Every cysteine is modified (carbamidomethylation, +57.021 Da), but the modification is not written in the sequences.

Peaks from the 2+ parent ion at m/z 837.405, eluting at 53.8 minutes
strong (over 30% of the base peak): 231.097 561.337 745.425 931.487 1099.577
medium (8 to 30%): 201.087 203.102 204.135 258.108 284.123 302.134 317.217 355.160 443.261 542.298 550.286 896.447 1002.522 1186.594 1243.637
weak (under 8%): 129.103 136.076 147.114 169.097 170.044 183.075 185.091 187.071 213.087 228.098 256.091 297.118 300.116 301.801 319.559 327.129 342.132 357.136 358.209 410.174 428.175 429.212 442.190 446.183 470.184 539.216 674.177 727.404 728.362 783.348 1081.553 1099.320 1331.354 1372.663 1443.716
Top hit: TEAEGSPAGEPSPFLGK
Match probability: 99%
Next best: none in contention
Modifications: none
Molecular formula: C73H112N18O27
Theoretical neutral mass: 1672.7944 Da
Explained intensity: 82%
From protein: Zinc finger protein castor homolog 1 (Casz1, Q9CWL2)
Measured neutral mass: 1672.795 Da
Order taken from the database: T1-E2, G9-E10, P11-S12, P13-F14
What each peak is: 129.103 y1-H2O | 147.114 y1 | 169.097 int(PA) | 183.075 int(EA-H2O) | 185.091 int(SP) | 187.071 int(EG) | 201.087 int(EA) | 203.102 a2 | 204.135 y2 | 213.087 b2-H2O | 231.097 b2 | 258.108 int(AEG) | 284.123 b3-H2O | 302.134 b3 | 317.217 y3 | 355.160 int(PAGE) | 358.209 int(PFL) | 429.212 int(PSPF) | 470.184 b5-H2O | 542.298 int(PSPFL) | 550.286 y11++ | 561.337 y5 | 727.404 y7-H2O | 745.425 y7 | 931.487 y9 | 1002.522 y10 | 1081.553 y11-H2O | 1099.577 y11 | 1186.594 y12 | 1243.637 y13 | 1372.663 y14 | 1443.716 y15

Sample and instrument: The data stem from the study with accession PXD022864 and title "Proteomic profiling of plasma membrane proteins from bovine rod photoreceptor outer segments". The study's record names Bos taurus and Mus musculus. Sample conditions: material: retina serial section; section number: 5. The protease here was trypsin. The instrument was Q Exactive HF, and the fragmentation method was HCD.